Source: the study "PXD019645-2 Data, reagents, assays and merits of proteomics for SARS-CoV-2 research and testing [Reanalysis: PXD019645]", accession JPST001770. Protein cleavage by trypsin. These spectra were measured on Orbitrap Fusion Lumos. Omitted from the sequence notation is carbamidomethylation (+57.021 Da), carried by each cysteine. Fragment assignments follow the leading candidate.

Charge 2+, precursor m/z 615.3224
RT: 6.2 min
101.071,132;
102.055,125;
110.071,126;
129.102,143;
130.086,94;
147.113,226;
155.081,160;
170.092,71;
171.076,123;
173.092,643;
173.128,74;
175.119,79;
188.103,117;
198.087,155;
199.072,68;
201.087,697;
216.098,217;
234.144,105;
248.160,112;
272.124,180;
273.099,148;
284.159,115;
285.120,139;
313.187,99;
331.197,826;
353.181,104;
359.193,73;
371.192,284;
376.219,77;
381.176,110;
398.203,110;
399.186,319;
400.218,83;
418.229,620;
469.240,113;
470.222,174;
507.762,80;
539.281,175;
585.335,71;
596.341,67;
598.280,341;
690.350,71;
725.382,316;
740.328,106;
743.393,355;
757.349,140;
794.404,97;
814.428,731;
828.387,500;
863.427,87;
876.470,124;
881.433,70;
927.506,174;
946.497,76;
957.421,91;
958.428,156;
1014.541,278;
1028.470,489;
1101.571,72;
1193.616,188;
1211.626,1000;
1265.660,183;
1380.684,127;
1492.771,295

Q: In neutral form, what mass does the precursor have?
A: Mass (neutral) 1228.630 Da, computed as (m/z − 1.00728) × 2.

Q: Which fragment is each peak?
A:
| m/z | ion |
|---|---|
| 147.113 | y1 |
| 234.144 | y2 |
| 331.197 | y3 |
| 418.229 | y4 |
| 743.393 | y7 |
| 814.428 | y8 |
| 927.506 | y9 |
| 1014.541 | y10 |
| 1101.571 | y11 |
| 216.098 | b2 |
| 129.102 | y1-18 |
| 130.086 | y1-17 |
| 313.187 | y3-18 |
| 400.218 | y4-18 |
| 596.341 | y6-18 |
| 725.382 | y7-18 |
| 198.087 | b2-18 |
| 199.072 | b2-17 |
| 285.120 | b3-18 |
| 398.203 | b4-18 |
| 399.186 | b4-17 |
| 469.240 | b5-18 |
| 470.222 | b5-17 |
| 598.280 | b6-18 |
| 794.404 | b8-18 |
| 881.433 | b9-18 |
| 101.071 | a1 |
| 188.103 | a2 |
| 173.092 | internal AE-28 |
| 201.087 | internal AE |
| 272.124 | internal SPS |
| 284.159 | internal PVS |
| 359.193 | internal SSLA |
| 371.192 | internal VSPS |
| 102.055 | E immonium |

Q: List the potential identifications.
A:
1. QSSLAEPVSPSK: high, 99%

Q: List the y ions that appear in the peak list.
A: y1, y2, y3, y4, y7, y8, y9, y10 and y11.

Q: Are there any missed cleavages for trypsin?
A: Zero.